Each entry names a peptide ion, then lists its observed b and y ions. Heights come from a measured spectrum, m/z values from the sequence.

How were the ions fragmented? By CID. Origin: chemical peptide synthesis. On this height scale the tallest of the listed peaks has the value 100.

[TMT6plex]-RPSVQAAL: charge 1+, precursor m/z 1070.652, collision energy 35
386.271, 59 <b1>;
483.324, 9 <b2>;
501.303, 4 <y5>;
570.356, 5 <b3>;
588.335, 2 <y6>;
669.424, 19 <b4>;
685.388, 48 <y7>;
797.483, 37 <b5>;
868.520, 36 <b6>;
939.557, 100 <b7>

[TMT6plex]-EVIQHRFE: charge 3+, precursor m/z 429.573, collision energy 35
148.060, 2 <y1>;
295.129, 40 <y2>;
359.213, 27 <b1>;
415.219, 19 <y6++>;
418.745, 20 <b5++>;
451.230, 28 <y3>;
458.281, 100 <b2>;
464.754, 7 <y7++>;
496.796, 29 <b6++>;
570.330, 17 <b7++>;
571.365, 72 <b3>;
588.289, 98 <y4>;
699.424, 35 <b4>;
716.347, 28 <y5>

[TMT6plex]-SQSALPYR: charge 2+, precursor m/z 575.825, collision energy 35
175.119, 9 <y1>;
317.202, 8 <b1>;
338.182, 1 <y2>;
417.727, 3 <y7++>;
435.235, 18 <y3>;
445.261, 8 <b2>;
532.293, 12 <b3>;
548.319, 6 <y4>;
603.330, 47 <b4>;
619.356, 7 <y5>;
706.388, 13 <y6>;
716.414, 100 <b5>;
813.467, 4 <b6>;
834.447, 12 <y7>;
976.530, 24 <b7>

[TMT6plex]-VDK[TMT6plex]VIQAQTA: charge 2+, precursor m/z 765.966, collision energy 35
329.239, 2 <b1>;
444.266, 16 <b2>;
507.342, 17 <b5++>;
518.257, 1 <y5>;
571.371, 46 <b6++>;
606.889, 36 <b7++>;
670.919, 100 <b8++>;
721.443, 42 <b9++>;
730.409, 9 <y7>;
801.523, 3 <b3>;
900.592, 7 <b4>;
1013.676, 14 <b5>;
1087.667, 13 <y8>;
1141.734, 8 <b6>;
1202.694, 4 <y9>;
1212.772, 5 <b7>